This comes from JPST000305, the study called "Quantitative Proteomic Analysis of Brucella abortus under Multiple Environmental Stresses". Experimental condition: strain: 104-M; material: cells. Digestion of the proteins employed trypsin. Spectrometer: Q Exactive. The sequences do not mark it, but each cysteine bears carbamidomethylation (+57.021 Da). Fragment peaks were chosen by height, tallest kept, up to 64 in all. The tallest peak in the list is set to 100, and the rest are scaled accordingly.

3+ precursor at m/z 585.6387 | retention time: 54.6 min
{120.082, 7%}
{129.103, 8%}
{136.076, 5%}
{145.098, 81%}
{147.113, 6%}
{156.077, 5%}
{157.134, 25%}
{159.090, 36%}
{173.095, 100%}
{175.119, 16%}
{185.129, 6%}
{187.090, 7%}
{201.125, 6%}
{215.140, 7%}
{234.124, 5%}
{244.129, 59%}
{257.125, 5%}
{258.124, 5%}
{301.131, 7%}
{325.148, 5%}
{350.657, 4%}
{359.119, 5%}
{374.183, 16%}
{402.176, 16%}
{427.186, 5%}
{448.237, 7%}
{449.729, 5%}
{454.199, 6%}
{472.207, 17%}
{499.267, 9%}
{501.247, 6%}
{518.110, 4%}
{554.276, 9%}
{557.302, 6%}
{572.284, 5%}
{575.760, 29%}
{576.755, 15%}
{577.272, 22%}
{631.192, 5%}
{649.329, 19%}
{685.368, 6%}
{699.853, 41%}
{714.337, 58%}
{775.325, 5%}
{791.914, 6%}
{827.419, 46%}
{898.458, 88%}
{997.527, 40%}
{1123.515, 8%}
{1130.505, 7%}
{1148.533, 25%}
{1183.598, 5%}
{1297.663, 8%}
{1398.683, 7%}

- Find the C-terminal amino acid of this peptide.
  Arginine, symbol R.

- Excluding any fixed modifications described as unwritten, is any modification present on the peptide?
  No.

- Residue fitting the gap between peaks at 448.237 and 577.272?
  The gap comes to 129.035. The residue that fits is glutamate (E), residue mass 129.043.

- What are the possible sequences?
  1. TAAITGGWVALHECLR, very strong, 99%

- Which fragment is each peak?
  {"145.10": "a2", "157.13": "internal-AI-CO", "159.09": "imm W", "173.10": "b2", "175.12": "y1", "185.13": "internal-AI", "215.14": "internal-IT", "244.13": "b3", "301.13": "internal-GGW", "402.18": "internal-TGGW", "448.24": "y3", "449.73": "y7^2", "499.27": "y8^2", "577.27": "y4", "649.33": "y11^2", "699.85": "y12^2", "714.34": "y5", "791.91": "y14^2", "827.42": "y6", "898.46": "y7", "997.53": "y8", "1183.60": "y9", "1297.66": "y11", "1398.68": "y12"}

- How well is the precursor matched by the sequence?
  Error in ppm: +0.5 (calculated m/z 585.6384).

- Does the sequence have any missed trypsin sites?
  No site was missed.